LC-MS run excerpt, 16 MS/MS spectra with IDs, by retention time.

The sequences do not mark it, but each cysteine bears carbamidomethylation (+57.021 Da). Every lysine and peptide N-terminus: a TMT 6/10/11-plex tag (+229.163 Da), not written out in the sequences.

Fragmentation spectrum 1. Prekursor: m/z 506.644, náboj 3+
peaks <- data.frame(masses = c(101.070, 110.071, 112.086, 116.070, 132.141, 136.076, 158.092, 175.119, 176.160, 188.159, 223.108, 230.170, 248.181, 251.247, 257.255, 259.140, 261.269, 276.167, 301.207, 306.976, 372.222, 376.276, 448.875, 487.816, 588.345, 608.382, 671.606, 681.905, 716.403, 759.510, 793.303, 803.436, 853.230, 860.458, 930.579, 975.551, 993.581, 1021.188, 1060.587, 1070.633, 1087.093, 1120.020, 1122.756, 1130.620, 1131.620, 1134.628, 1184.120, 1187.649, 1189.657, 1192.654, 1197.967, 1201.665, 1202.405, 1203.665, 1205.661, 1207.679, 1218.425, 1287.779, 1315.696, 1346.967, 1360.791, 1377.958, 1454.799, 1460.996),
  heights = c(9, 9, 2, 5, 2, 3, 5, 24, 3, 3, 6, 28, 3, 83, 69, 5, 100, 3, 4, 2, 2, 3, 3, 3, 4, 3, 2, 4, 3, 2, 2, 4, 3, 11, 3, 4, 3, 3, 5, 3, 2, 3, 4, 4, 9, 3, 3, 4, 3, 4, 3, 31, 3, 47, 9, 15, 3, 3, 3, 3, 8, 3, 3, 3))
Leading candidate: AKGSQAQLTR
Confidence: 0.90
Modifications: only the fixed ones; Precursor neutral mass: 1516.910 Da
Fragment ions:
m/z 101.07: imm. Q
m/z 112.09: imm. R-NH3
m/z 158.09: y1-NH3
m/z 175.12: y1
m/z 230.17: tag ion
m/z 259.14: y2-NH3
m/z 276.17: y2
m/z 301.21: b1
m/z 372.22: y3-NH3
m/z 588.35: y5
m/z 716.40: y6
m/z 803.44: y7
m/z 860.46: y8
m/z 930.58: b5

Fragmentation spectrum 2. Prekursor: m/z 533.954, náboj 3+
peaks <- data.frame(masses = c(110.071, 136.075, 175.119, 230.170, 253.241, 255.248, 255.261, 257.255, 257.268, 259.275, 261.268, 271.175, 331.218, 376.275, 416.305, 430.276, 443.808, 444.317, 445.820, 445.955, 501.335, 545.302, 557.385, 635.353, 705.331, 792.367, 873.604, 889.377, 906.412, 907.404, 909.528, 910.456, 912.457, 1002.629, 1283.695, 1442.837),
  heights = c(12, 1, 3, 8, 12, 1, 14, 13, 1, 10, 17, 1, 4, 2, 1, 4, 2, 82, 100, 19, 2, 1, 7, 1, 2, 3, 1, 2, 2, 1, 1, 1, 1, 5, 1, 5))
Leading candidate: TIIHNSCDAALR
Confidence: 0.90
Modifications: only the fixed ones; Precursor neutral mass: 1598.840 Da
Fragment ions:
m/z 110.07: imm. H
m/z 175.12: y1
m/z 230.17: tag ion
m/z 271.18: y2-NH3
m/z 331.22: b1
m/z 416.31: a2
m/z 430.28: y4
m/z 545.30: y5
m/z 557.39: b3
m/z 705.33: y6
m/z 792.37: y7
m/z 889.38: y8-NH3
m/z 906.41: y8

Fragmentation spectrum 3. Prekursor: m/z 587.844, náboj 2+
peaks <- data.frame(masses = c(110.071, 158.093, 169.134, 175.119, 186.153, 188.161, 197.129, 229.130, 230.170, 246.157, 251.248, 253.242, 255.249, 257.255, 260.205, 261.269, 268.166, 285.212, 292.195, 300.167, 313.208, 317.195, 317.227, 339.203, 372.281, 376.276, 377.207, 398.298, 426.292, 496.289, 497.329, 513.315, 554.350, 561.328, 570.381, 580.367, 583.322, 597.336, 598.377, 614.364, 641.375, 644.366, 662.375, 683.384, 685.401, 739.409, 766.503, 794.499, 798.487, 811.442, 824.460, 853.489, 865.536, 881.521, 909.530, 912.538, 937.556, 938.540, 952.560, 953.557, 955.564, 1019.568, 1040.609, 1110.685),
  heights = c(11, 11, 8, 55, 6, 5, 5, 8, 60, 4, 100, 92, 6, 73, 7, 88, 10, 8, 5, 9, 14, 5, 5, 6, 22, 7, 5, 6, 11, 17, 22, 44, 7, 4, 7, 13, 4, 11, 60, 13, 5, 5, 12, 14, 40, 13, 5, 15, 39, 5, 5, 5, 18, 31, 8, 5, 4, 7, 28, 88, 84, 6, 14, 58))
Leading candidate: M(+15.99)LATPVAAR
Confidence: 0.99
Modifications: oxidation on M1; Precursor neutral mass: 1173.673 Da
Fragment ions:
m/z 158.09: y1-NH3
m/z 175.12: y1
m/z 229.13: y2-NH3
m/z 230.17: tag ion
m/z 246.16: y2
m/z 268.17: internal PVA
m/z 300.17: y3-NH3
m/z 317.20: y3
m/z 339.20: internal PVAA
m/z 377.21: b1
m/z 426.29: b2-CH4SO
m/z 496.29: y5-NH3
m/z 497.33: b3-CH4SO
m/z 513.32: y5
m/z 561.33: b3
m/z 597.34: y6-NH3
m/z 598.38: b4-CH4SO
m/z 614.36: y6
m/z 644.37: b4-H2O
m/z 662.38: b4
m/z 685.40: y7
m/z 794.50: b6-CH4SO
m/z 798.49: y8
m/z 865.54: b7-CH4SO

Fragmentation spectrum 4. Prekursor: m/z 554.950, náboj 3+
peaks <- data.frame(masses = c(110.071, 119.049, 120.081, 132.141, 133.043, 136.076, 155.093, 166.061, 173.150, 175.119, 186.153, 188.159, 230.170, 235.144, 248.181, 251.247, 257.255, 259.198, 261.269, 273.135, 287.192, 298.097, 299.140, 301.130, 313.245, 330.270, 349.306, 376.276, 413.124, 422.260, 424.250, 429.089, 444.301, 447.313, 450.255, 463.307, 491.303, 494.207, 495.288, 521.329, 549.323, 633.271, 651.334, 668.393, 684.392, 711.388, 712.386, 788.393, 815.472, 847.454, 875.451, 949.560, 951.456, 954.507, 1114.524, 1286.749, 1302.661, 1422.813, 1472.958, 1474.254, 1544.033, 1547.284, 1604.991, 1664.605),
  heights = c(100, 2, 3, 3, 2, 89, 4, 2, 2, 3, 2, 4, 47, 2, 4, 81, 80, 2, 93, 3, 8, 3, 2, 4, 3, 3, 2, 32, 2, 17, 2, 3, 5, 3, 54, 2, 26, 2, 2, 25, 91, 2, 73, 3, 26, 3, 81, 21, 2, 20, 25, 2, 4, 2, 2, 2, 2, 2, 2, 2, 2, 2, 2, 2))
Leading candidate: GYVYYHCDK
Confidence: 0.99
Modifications: only the fixed ones; Precursor neutral mass: 1661.828 Da
Fragment ions:
m/z 110.07: imm. H
m/z 133.04: imm. C(cam)
m/z 136.08: imm. Y
m/z 230.17: tag ion
m/z 259.20: a1
m/z 273.14: internal YH-CO
m/z 287.19: b1
m/z 298.10: internal HC
m/z 301.13: internal YH
m/z 376.28: y1
m/z 413.12: internal HCD
m/z 422.26: a2
m/z 450.26: b2
m/z 491.30: y2
m/z 521.33: a3
m/z 549.32: b3
m/z 651.33: y3
m/z 684.39: a4
m/z 712.39: b4
m/z 788.39: y4
m/z 847.45: a5
m/z 875.45: b5
m/z 951.46: y5
m/z 1114.52: y6

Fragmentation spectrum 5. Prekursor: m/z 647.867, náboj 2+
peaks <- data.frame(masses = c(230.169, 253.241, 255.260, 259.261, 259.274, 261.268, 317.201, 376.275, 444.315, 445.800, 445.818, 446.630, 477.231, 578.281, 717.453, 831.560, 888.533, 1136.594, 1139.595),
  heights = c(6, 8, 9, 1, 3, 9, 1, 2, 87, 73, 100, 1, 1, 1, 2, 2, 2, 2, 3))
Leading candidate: SCTPMLK
Confidence: 0.90
Modifications: only the fixed ones; Precursor neutral mass: 1293.719 Da
Fragment ions:
m/z 230.17: tag ion
m/z 317.20: b1
m/z 376.28: y1
m/z 477.23: b2
m/z 578.28: b3
m/z 717.45: y4

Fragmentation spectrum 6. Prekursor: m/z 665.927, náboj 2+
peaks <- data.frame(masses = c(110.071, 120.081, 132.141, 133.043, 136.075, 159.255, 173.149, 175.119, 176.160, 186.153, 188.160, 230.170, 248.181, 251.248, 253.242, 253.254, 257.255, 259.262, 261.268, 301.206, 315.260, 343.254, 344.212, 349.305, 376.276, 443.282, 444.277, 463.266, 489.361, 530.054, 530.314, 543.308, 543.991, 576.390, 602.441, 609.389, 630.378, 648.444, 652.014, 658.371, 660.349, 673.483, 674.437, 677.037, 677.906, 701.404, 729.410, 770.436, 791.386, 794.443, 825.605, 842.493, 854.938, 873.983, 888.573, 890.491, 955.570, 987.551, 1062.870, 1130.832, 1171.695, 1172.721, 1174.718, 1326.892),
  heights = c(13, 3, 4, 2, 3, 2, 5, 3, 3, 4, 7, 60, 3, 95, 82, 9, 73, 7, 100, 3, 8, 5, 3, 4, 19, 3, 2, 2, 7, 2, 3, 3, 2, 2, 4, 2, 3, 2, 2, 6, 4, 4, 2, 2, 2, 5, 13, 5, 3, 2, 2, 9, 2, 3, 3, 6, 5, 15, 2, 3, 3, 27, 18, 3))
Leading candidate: GGVSQAILK
Confidence: 0.90
Modifications: only the fixed ones; Precursor neutral mass: 1329.839 Da
Fragment ions:
m/z 230.17: tag ion
m/z 344.21: b2
m/z 376.28: y1
m/z 443.28: b3
m/z 489.36: y2
m/z 530.31: b4
m/z 602.44: y3
m/z 630.38: a5
m/z 658.37: b5
m/z 673.48: y4
m/z 729.41: b6
m/z 842.49: b7
m/z 888.57: y6
m/z 955.57: b8

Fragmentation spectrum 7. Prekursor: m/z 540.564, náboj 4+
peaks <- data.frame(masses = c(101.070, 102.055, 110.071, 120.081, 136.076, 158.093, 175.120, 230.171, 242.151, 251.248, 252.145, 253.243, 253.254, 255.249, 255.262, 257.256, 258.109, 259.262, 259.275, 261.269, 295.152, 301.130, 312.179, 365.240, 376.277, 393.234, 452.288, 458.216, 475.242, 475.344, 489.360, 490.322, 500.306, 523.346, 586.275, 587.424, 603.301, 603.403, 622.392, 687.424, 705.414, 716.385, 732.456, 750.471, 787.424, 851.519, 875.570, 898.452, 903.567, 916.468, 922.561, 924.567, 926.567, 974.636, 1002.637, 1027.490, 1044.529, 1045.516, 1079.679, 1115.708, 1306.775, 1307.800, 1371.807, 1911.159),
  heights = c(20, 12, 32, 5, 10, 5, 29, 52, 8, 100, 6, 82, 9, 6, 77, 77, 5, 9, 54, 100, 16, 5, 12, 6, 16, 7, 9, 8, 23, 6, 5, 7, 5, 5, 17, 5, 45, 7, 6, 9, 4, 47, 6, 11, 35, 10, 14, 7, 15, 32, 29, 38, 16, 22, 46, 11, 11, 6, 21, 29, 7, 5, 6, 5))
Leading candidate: KTGGTVLQEALQYHR
Confidence: 0.99
Modifications: only the fixed ones; Precursor neutral mass: 2158.227 Da
Fragment ions:
m/z 101.07: imm. Q
m/z 102.06: imm. E
m/z 110.07: imm. H
m/z 136.08: imm. Y
m/z 158.09: y1-NH3
m/z 175.12: y1
m/z 230.17: tag ion
m/z 295.15: y2-NH3
m/z 312.18: y2
m/z 452.29: b5(2+)
m/z 458.22: y3-NH3
m/z 475.24: y3
m/z 586.28: y4-NH3
m/z 587.42: b1
m/z 603.30: y4
m/z 622.39: b8(2+)
m/z 716.39: y5
m/z 787.42: y6
m/z 875.57: a5
m/z 898.45: y7-H2O
m/z 903.57: b5
m/z 916.47: y7
m/z 974.64: a6
m/z 1002.64: b6
m/z 1027.49: y8-NH3
m/z 1044.53: y8

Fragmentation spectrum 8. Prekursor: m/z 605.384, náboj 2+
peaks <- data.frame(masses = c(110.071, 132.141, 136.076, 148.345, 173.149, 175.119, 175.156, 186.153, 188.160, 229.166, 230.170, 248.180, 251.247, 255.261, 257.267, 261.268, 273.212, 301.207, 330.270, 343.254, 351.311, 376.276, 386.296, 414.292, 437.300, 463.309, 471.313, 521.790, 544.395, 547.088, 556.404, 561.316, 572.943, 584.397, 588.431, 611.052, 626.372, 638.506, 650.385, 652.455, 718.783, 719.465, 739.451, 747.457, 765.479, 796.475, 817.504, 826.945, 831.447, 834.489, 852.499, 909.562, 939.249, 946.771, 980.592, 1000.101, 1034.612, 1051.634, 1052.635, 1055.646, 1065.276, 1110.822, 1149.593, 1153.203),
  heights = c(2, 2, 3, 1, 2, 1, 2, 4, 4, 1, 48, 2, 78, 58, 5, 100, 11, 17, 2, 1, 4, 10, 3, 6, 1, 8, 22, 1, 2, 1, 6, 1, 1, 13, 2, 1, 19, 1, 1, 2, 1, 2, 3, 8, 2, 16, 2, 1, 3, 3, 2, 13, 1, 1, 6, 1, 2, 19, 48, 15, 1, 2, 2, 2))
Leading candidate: ALGIYSK
Confidence: 0.99
Modifications: only the fixed ones; Precursor neutral mass: 1208.753 Da
Fragment ions:
m/z 136.08: imm. Y
m/z 230.17: tag ion
m/z 273.21: a1
m/z 301.21: b1
m/z 376.28: y1
m/z 386.30: a2
m/z 414.29: b2
m/z 463.31: y2
m/z 471.31: b3
m/z 556.40: a4
m/z 584.40: b4
m/z 626.37: y3
m/z 719.47: a5
m/z 739.45: y4
m/z 747.46: b5
m/z 796.48: y5
m/z 834.49: b6
m/z 909.56: y6

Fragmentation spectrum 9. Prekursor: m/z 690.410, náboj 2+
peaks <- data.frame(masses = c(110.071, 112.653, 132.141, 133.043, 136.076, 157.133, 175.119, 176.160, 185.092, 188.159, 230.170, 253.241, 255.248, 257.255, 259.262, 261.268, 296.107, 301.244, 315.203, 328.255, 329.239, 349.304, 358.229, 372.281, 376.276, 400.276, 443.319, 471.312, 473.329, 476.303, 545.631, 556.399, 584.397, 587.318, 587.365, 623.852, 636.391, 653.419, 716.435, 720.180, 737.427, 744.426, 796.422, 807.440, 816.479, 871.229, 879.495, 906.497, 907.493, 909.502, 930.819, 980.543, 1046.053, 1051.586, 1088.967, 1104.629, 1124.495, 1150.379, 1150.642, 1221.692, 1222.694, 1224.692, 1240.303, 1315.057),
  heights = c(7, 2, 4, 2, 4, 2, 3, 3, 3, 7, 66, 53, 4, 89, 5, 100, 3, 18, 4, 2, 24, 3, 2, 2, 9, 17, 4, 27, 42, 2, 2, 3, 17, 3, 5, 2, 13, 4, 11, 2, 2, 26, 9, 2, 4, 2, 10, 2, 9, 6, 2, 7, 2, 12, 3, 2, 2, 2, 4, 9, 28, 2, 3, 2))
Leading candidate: VAALCYPK
Confidence: 0.99
Modifications: only the fixed ones; Precursor neutral mass: 1378.805 Da
Fragment ions:
m/z 133.04: imm. C(cam)
m/z 136.08: imm. Y
m/z 230.17: tag ion
m/z 301.24: a1
m/z 329.24: b1
m/z 372.28: a2
m/z 376.28: y1
m/z 400.28: b2
m/z 443.32: a3
m/z 471.31: b3
m/z 473.33: y2
m/z 556.40: a4
m/z 584.40: b4
m/z 636.39: y3
m/z 716.44: a5
m/z 744.43: b5
m/z 796.42: y4
m/z 879.50: a6
m/z 907.49: b6
m/z 909.50: y5
m/z 980.54: y6
m/z 1051.59: y7

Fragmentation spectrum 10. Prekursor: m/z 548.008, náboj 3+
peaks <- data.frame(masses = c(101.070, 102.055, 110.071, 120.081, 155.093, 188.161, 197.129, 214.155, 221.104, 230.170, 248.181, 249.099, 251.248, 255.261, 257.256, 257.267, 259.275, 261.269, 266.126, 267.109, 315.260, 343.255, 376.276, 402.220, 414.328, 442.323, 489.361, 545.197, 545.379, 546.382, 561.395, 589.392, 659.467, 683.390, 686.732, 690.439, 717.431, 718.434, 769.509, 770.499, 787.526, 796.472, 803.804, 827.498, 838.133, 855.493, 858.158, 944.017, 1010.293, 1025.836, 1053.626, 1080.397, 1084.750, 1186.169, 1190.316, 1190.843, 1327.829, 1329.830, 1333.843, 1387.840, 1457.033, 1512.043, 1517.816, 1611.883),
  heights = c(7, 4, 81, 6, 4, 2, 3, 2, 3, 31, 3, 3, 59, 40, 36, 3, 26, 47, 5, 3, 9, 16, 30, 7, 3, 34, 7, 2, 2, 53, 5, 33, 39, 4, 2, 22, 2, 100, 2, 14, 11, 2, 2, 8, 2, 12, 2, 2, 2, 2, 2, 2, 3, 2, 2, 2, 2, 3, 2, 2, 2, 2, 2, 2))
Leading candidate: IVFEHQLGLK
Confidence: 0.99
Modifications: only the fixed ones; Precursor neutral mass: 1641.002 Da
Fragment ions:
m/z 101.07: imm. Q
m/z 102.06: imm. E
m/z 110.07: imm. H
m/z 120.08: imm. F
m/z 230.17: tag ion
m/z 249.10: internal EH-H2O
m/z 266.13: internal HQ
m/z 267.11: internal EH
m/z 315.26: a1
m/z 343.26: b1
m/z 376.28: y1
m/z 414.33: a2
m/z 442.32: b2
m/z 489.36: y2
m/z 546.38: y3
m/z 561.40: a3
m/z 589.39: b3
m/z 659.47: y4
m/z 690.44: a4
m/z 718.43: b4
m/z 770.50: y5-NH3
m/z 787.53: y5
m/z 827.50: a5
m/z 855.49: b5
m/z 1053.63: y7

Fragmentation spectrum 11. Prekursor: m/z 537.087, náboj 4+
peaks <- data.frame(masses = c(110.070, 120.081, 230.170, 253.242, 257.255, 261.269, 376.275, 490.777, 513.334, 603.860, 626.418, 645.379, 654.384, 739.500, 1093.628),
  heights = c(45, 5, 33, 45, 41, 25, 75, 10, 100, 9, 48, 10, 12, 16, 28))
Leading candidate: YKDDLITVLLHK
Confidence: 0.99
Modifications: only the fixed ones; Precursor neutral mass: 2144.319 Da
Fragment ions:
m/z 110.07: imm. H
m/z 230.17: tag ion
m/z 376.28: y1
m/z 490.78: b4(2+)
m/z 513.33: y2
m/z 603.86: b6(2+)
m/z 626.42: y3
m/z 645.38: b7-H2O(2+)
m/z 654.38: b7(2+)
m/z 739.50: y4
m/z 1093.63: b5

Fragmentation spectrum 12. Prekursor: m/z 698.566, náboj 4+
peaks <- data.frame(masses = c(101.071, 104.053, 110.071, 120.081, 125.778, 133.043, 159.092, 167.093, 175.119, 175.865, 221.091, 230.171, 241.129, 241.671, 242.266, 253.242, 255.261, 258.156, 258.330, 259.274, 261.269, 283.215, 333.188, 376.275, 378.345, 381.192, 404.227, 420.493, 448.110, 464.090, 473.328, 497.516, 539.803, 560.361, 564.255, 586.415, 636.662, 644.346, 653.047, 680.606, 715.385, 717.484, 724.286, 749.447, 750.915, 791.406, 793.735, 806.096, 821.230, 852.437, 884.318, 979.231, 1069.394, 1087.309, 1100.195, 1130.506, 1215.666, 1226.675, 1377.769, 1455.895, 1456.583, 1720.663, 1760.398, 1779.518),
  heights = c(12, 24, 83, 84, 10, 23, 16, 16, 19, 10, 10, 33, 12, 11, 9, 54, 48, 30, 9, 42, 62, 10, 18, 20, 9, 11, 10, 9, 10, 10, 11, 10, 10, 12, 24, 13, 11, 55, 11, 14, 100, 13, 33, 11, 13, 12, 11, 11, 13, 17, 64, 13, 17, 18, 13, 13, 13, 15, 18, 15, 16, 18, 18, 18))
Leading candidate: AVEDAHFALFFNMGQCCCAGTR
Confidence: 0.90
Modifications: only the fixed ones; Precursor neutral mass: 2790.235 Da
Fragment ions:
m/z 101.07: imm. Q
m/z 104.05: imm. M
m/z 110.07: imm. H
m/z 120.08: imm. F
m/z 133.04: imm. C(cam)
m/z 175.12: y1
m/z 230.17: tag ion
m/z 258.16: y2-H2O
m/z 333.19: y3
m/z 404.23: y4
m/z 564.26: y5
m/z 644.35: b4
m/z 715.39: b5
m/z 724.29: y6
m/z 852.44: b6
m/z 884.32: y7
m/z 1069.39: y9

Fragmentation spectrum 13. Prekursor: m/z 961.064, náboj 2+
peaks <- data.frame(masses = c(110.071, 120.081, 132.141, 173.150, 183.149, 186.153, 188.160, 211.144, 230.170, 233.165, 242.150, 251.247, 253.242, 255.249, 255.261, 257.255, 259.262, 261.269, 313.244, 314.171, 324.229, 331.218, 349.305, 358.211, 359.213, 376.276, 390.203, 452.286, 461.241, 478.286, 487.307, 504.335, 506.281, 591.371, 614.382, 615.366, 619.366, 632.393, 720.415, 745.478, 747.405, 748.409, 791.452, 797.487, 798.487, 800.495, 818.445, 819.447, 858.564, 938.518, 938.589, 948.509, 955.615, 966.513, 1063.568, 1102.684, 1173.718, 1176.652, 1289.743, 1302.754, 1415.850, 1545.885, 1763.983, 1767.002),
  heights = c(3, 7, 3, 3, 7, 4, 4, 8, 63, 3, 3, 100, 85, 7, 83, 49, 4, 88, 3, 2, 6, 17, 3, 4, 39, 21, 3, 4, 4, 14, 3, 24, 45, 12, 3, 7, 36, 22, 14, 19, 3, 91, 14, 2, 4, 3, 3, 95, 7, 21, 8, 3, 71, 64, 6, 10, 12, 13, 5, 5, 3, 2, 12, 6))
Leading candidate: EFLEAFPLLQQK
Confidence: 0.99
Modifications: only the fixed ones; Precursor neutral mass: 1920.113 Da
Fragment ions:
m/z 120.08: imm. F
m/z 183.15: internal PL-CO
m/z 211.14: internal PL
m/z 230.17: tag ion
m/z 242.15: internal LQ
m/z 314.17: internal LEA
m/z 324.23: internal PLL
m/z 331.22: a1
m/z 358.21: internal FPL
m/z 359.21: b1
m/z 376.28: y1
m/z 390.20: internal FLE
m/z 452.29: internal PLLQ
m/z 461.24: internal FLEA
m/z 478.29: a2
m/z 487.31: y2-NH3
m/z 504.34: y2
m/z 506.28: b2
m/z 591.37: a3
m/z 614.38: y3-H2O
m/z 615.37: y3-NH3
m/z 619.37: b3
m/z 632.39: y3
m/z 720.42: a4
m/z 745.48: y4
m/z 748.41: b4
m/z 791.45: a5
m/z 819.45: b5
m/z 858.56: y5
m/z 938.52: a6
m/z 938.59: y6-NH3
m/z 948.51: b6-H2O
m/z 955.62: y6
m/z 966.51: b6
m/z 1063.57: b7
m/z 1102.68: y7
m/z 1173.72: y8
m/z 1176.65: b8
m/z 1289.74: b9
m/z 1302.75: y9
m/z 1415.85: y10
m/z 1545.89: y11-NH3

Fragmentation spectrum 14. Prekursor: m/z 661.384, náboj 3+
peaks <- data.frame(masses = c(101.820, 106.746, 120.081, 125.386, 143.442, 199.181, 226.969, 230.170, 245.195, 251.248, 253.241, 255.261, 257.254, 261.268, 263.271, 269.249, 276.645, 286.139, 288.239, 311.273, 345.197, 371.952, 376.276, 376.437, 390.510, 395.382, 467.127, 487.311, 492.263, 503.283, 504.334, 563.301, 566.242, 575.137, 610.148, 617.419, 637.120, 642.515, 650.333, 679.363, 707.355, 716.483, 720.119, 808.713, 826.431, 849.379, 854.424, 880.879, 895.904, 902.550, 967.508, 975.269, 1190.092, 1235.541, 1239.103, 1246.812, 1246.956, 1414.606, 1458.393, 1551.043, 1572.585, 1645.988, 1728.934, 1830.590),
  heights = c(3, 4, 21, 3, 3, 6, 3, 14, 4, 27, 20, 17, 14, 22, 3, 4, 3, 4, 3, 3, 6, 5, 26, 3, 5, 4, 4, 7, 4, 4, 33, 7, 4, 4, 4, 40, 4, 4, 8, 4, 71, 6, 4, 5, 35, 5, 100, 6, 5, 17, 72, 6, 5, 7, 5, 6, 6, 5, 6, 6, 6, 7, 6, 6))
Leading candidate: DFASGFLIGEVLQK
Confidence: 0.99
Modifications: only the fixed ones; Precursor neutral mass: 1981.130 Da
Fragment ions:
m/z 120.08: imm. F
m/z 230.17: tag ion
m/z 286.14: internal GEV
m/z 345.20: b1
m/z 376.28: y1
m/z 487.31: y2-NH3
m/z 492.26: b2
m/z 504.33: y2
m/z 563.30: b3
m/z 617.42: y3
m/z 650.33: b4
m/z 679.36: a5
m/z 707.36: b5
m/z 716.48: y4
m/z 826.43: a6
m/z 854.42: b6
m/z 902.55: y6
m/z 967.51: b7

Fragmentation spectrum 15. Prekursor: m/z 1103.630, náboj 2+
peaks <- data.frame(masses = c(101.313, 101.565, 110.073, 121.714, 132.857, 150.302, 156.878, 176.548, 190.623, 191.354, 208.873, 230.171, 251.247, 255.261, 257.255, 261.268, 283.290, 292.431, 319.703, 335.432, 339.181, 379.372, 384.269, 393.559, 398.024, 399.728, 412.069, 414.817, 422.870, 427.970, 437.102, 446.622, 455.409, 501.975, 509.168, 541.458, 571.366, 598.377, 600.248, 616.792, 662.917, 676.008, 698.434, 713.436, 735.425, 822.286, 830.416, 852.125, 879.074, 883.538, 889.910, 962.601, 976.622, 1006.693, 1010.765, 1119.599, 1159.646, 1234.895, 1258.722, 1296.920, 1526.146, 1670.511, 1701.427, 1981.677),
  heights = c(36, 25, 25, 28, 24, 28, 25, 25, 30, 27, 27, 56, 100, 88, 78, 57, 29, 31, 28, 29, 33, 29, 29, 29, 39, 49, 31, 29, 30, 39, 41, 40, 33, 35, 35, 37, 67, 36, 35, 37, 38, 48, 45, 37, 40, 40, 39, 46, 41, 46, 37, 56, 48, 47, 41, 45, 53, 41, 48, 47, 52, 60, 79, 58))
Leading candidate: LLDAAGLFEVNVPDFK
Confidence: 0.90
Modifications: only the fixed ones; Precursor neutral mass: 2205.245 Da
Fragment ions:
m/z 230.17: tag ion
m/z 571.37: b3
m/z 713.44: b5
m/z 735.43: y4
m/z 883.54: b7
m/z 1159.65: b9
m/z 1258.72: b10

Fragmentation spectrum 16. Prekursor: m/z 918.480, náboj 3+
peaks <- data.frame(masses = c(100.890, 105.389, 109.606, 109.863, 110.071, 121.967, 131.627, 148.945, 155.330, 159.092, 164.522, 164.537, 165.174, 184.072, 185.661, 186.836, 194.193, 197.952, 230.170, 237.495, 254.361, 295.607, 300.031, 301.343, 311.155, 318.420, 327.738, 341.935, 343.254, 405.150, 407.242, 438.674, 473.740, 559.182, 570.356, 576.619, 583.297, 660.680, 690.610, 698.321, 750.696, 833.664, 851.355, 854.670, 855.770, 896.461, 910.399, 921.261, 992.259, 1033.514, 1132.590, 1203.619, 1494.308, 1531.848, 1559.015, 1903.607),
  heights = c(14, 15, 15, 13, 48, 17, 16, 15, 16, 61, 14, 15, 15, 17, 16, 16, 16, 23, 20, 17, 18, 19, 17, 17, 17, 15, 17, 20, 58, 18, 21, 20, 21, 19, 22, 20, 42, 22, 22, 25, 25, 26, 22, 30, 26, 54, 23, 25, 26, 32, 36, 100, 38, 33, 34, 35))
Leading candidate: LPPQEDLNDWIAVHVVDFFNR
Confidence: 0.90
Modifications: only the fixed ones; Precursor neutral mass: 2752.418 Da
Fragment ions:
m/z 110.07: imm. H
m/z 159.09: imm. W
m/z 230.17: tag ion
m/z 343.25: b1
m/z 407.24: internal AVHV
m/z 583.30: y4
m/z 698.32: y5
m/z 896.46: y7
m/z 1033.51: y8
m/z 1132.59: y9
m/z 1203.62: y10

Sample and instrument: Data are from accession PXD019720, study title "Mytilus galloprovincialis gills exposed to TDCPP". The biological source of the sample is Mytilus galloprovincialis. Proteolysis: trypsin. Instrument for these spectra: LTQ Orbitrap Elite.